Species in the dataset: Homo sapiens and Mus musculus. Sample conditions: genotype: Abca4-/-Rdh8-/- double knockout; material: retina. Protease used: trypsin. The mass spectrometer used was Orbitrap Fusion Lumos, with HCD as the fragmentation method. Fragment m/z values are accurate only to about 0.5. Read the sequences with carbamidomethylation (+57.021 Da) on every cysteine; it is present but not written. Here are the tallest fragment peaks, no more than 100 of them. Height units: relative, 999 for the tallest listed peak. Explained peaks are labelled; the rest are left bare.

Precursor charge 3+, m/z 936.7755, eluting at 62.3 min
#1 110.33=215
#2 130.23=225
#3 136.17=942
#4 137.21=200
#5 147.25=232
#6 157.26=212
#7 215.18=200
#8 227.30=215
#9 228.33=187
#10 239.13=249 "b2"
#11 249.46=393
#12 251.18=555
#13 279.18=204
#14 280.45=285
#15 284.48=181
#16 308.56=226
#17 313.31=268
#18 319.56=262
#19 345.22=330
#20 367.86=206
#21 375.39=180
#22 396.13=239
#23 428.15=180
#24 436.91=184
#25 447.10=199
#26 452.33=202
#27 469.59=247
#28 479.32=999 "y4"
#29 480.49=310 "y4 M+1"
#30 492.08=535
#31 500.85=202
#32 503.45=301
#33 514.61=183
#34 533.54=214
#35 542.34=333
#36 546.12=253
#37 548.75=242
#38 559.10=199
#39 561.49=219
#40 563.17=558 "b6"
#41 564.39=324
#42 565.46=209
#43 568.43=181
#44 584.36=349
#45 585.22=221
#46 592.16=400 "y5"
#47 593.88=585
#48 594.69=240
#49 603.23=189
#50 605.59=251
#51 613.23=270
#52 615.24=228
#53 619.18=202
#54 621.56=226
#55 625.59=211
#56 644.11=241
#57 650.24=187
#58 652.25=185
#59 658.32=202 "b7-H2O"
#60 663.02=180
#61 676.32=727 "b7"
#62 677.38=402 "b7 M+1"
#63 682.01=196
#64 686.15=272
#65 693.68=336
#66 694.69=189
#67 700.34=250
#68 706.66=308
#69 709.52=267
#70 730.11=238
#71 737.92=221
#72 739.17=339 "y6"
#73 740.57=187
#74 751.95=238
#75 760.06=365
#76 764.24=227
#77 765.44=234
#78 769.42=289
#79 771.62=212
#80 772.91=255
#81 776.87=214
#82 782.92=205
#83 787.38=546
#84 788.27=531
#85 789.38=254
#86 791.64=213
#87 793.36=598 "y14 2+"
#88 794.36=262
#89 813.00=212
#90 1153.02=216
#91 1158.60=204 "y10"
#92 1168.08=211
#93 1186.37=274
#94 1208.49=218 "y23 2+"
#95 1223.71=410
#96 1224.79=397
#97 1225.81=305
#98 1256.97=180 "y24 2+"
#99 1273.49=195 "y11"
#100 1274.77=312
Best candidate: HTGPGILSM[+15.9949]ANAGPNTN[+0.9840]GSQFFICTAK 80%; or HTGPGILSM[+15.9949]AN[+0.9840]AGPNTNGSQFFICTAK 10%
The fragments leave the site open.
Neutral mass: 2807.305 Da